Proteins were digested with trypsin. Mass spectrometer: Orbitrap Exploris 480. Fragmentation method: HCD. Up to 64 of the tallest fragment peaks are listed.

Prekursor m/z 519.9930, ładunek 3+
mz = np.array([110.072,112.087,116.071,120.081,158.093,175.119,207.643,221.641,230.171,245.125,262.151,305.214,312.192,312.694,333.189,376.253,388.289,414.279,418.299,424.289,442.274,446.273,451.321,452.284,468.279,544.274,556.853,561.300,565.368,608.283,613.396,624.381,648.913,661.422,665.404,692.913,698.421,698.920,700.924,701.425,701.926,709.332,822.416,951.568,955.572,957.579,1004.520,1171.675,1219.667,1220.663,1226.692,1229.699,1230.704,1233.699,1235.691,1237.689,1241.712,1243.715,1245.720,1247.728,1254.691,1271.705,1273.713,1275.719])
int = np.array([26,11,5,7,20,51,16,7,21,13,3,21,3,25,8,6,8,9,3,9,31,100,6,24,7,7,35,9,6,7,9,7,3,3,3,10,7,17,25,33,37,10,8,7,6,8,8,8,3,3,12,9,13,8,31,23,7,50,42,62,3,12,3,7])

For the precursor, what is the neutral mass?
1556.957 Da; that is (m/z − 1.00728) times 3.

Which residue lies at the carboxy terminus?
R, that is, arginine.

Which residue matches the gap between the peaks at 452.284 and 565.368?
The residue matching the gap of 113.084 is leucine or isoleucine (L/I), residue mass 113.084.

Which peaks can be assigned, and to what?
| m/z | ion |
|---|---|
| 175.12 | y1 +R |
| 262.15 | y2 +S |
| 333.19 | y3 +A |
| 446.27 | y4 +L |
| 561.30 | y5 +D |
| 452.28 | b1 +[TMTpro]-F |
| 565.37 | b2 +L |
| 556.85 | b4 2+ +K[TMTpro]D |
| 613.40 | b5 2+ +L |
| 648.91 | b6 2+ +A |
| 158.09 | y1-NH3 |
| 245.13 | y2-NH3 |
| 544.27 | y5-NH3 |
| 424.29 | a1 |
| 661.42 | LK[TMTpro]D internal |
| 112.09 | Imm-R-NH3 |
| 120.08 | Imm-F |
| 305.21 | intact tag |

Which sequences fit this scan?
  [TMTpro]-FLK[TMTpro]DLASR, probability 99%

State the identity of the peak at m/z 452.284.
The peak at m/z 452.284 belongs to b1, i.e. the first residue (F), charge 1+.

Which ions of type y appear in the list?
y1, y2, y3, y4 and y5.

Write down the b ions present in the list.
b1, b2, b4, b5 and b6.

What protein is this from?
DNA repair nuclease/redox regulator APEX1 (Apex1, P28352), residues 194 to 201.